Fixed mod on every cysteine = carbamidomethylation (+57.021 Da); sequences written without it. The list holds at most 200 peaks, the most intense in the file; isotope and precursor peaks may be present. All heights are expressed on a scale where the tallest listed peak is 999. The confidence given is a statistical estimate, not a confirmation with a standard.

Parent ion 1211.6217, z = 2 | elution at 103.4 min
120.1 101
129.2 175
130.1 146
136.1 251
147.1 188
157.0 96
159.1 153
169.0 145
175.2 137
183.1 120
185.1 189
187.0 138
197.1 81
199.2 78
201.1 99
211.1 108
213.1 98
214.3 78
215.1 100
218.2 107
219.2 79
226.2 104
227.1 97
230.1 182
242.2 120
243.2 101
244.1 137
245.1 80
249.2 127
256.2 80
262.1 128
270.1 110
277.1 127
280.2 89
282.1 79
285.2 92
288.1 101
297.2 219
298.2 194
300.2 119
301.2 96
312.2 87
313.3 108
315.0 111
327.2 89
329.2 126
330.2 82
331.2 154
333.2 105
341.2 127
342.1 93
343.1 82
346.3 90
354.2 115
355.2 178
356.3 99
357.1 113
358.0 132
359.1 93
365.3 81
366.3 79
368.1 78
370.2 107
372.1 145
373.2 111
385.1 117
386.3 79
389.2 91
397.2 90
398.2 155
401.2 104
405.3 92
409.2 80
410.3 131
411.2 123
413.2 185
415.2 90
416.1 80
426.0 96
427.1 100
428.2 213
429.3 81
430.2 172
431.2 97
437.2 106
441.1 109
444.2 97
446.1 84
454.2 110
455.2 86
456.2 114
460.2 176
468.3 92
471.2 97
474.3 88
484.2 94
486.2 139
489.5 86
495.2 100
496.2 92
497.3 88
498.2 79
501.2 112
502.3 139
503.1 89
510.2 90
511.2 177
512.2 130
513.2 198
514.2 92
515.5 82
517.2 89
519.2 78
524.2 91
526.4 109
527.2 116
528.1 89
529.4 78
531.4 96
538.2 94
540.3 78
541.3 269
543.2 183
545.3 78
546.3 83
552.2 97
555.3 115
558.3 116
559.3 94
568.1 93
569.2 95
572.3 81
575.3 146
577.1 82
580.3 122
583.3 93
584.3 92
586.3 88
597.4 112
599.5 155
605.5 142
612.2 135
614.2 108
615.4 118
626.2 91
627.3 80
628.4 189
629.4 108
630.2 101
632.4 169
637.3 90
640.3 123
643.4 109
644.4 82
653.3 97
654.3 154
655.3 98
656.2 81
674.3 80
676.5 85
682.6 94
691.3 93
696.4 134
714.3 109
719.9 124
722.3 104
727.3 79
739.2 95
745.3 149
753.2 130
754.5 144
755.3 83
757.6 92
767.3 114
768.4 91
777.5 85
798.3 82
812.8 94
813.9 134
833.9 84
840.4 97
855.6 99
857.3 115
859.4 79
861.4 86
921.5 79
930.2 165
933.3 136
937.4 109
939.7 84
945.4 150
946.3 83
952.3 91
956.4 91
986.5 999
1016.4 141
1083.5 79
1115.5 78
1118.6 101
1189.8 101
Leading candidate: IYSSPPCFGAQVVATVLGDEALK
Confidence: confident
PTMs: only the fixed ones | Formula: C109H172N26O34S | Calculated monoisotopic mass: 2421.2250 Da | Bond coverage: 12 of 22 | Stretches of unproven order: I1-Y2, P5-F8, G9-V12, T15-V16, A21-L22
Peak annotations: immonium F 120.1 | immonium Y 136.1 | y1 147.1 | a2 249.2 | b2 277.1 | y3 331.2 | b3-H2O 346.3 | y4 460.2 | y5 575.3 | y6 632.4 | y7 745.3 | y9 945.4 | y9+i 946.3 | b8 952.3 | y19²⁺ 986.5 | y10 1016.4 | y11 1115.5

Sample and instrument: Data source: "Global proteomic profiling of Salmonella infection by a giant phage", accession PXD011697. The sample was prepared from Salmonella phage SPN3US. Sample conditions: material: cells; medium: M9CA medium with glucose. Proteins were proteolysed with trypsin. The instrument used was Orbitrap Fusion Lumos. Fragment masses are of low resolution, good to about 0.5 m/z.